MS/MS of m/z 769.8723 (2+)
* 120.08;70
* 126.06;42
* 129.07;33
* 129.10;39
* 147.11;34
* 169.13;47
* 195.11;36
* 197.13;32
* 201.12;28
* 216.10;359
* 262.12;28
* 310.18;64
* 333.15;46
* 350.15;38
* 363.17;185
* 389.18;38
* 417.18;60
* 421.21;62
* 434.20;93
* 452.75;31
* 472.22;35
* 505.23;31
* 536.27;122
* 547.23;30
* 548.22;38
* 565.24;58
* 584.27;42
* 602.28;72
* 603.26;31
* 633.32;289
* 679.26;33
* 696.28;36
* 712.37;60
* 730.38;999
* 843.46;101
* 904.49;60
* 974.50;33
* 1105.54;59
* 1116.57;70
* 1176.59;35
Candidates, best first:
* TNFAMMIPPPEYK (confidence 99%)
Formula: C71H107N15O19S2; Precursor mass error: -0.6 ppm; Backbone bonds with an ion: 10 of 12; Species: Myxococcus xanthus; Order taken from the database: T1-N2, P10-E11
Identified fragments:
* 120.08;70 (Imm-F)
* 126.06;42 (?)
* 129.07;33 (?)
* 129.10;39 (y1-H2O)
* 147.11;34 (y1)
* 169.13;47 (?)
* 195.11;36 (internal-PP)
* 197.13;32 (?)
* 201.12;28 (?)
* 216.10;359 (b2)
* 262.12;28 (internal-NF)
* 310.18;64 (y2)
* 333.15;46 (internal-NFA)
* 350.15;38 (internal-FAM)
* 363.17;185 (b3)
* 389.18;38 (?)
* 417.18;60 (b4-NH3)
* 421.21;62 (y3-H2O)
* 434.20;93 (b4)
* 452.75;31 (?)
* 472.22;35 (?)
* 505.23;31 (?)
* 536.27;122 (y4)
* 547.23;30 (b5-H2O)
* 548.22;38 (b5-NH3)
* 565.24;58 (b5)
* 584.27;42 (internal-PPPEY)
* 602.28;72 (?)
* 603.26;31 (?)
* 633.32;289 (y5)
* 679.26;33 (b6-NH3)
* 696.28;36 (b6)
* 712.37;60 (y6-H2O)
* 730.38;999 (y6)
* 843.46;101 (y7)
* 904.49;60 (?)
* 974.50;33 (y8)
* 1105.54;59 (y9)
* 1116.57;70 (?)
* 1176.59;35 (y10)

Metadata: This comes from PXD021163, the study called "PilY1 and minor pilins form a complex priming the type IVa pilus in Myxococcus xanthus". Sampled organism(s): Myxococcus xanthus DK 1622. Enzyme used for proteolysis: trypsin. Which instrument? Q Exactive.